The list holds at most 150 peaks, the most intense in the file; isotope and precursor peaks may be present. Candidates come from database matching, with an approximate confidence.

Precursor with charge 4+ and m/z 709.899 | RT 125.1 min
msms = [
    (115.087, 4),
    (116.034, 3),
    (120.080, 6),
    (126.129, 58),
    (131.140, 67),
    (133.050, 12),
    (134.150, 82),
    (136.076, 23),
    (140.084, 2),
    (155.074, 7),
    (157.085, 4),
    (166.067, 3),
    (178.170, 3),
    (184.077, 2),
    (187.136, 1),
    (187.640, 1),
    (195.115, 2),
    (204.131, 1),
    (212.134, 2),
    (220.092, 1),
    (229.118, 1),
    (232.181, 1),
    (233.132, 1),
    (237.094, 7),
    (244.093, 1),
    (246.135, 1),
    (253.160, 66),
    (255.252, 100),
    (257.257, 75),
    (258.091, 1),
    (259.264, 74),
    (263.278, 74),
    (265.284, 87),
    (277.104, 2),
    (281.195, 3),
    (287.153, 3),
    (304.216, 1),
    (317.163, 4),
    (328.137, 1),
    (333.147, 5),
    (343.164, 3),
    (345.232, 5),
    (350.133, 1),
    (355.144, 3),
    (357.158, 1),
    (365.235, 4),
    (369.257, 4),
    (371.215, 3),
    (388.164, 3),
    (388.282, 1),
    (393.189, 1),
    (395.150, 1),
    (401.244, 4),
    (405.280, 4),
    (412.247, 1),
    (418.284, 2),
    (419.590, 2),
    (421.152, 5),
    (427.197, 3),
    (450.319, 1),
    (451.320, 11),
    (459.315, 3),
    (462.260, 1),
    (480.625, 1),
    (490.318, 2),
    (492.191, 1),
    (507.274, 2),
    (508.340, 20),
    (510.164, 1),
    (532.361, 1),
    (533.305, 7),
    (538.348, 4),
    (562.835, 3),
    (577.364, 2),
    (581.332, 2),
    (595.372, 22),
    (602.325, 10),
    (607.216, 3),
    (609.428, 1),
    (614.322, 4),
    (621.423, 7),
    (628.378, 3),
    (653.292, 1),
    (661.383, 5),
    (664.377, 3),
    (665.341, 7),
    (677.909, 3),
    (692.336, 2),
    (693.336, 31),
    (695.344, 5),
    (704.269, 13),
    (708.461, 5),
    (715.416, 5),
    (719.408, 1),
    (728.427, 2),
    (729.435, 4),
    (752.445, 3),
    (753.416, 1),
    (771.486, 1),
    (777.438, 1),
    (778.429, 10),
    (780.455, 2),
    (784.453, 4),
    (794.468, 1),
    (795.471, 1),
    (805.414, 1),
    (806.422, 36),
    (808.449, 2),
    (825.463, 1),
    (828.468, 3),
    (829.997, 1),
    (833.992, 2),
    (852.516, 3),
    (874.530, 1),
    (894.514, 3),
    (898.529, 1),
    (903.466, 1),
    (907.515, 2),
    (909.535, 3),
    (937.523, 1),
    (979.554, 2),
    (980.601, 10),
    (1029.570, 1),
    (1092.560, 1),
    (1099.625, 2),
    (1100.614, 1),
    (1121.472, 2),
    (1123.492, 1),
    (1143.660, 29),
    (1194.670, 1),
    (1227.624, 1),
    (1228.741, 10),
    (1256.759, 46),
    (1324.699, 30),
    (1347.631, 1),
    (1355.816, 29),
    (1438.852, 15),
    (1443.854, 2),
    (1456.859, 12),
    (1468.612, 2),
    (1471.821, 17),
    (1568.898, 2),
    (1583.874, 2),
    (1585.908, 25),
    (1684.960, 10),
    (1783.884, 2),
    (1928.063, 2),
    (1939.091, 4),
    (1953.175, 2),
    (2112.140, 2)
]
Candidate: [TMTpro]-K[TMTpro]GADYLVTEVENGGSLGSK[TMTpro], probability 99%
Mods: a TMTpro tag on the N-terminus, a TMTpro tag on K1 and a TMTpro tag on K19
Monoisotopic mass: 2835.5800 Da
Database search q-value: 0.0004
Precursor neutral mass: 2835.567 Da
Cleavage: one end was not made by the enzyme
Order taken from the database: G2-D4, G14-L16
Peaks accounted for: 134.150 is reporter ion | 131.140 is reporter ion | 126.129 is reporter ion | 1256.759 is b6 | 1143.660 is b5 | 1355.816 is b7 | 1585.908 is b9 | 136.076 is imm Y | 595.372 is y3 | 1438.852 is b8-18 | 1456.859 is b8 | 451.320 is y1 | 980.601 is b4 | 1684.960 is b10 | 538.348 is y2 | 784.453 is b9-18(2+) | 369.257 is b1(2+) | 852.516 is y6 | 909.535 is y7 | 907.515 is b11(2+) | 577.364 is y3-18 | 833.992 is b10-18(2+) | 1928.063 is b12 | 2112.140 is b15-17 | 1568.898 is b9-17 | 350.133 is int(ADY) | 244.093 is int(GAD)

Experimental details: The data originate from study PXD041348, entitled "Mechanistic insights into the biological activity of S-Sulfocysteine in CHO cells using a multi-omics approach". Sampled organism(s): Cricetulus griseus. Sample conditions: run type: fraction series; strain: CHO-K1 GS; material: cells; extract: tryptic peptides, high pH reversed-phase fraction; fraction: fraction 3. The digest was prepared with trypsin. Acquisition instrument: timsTOF Pro.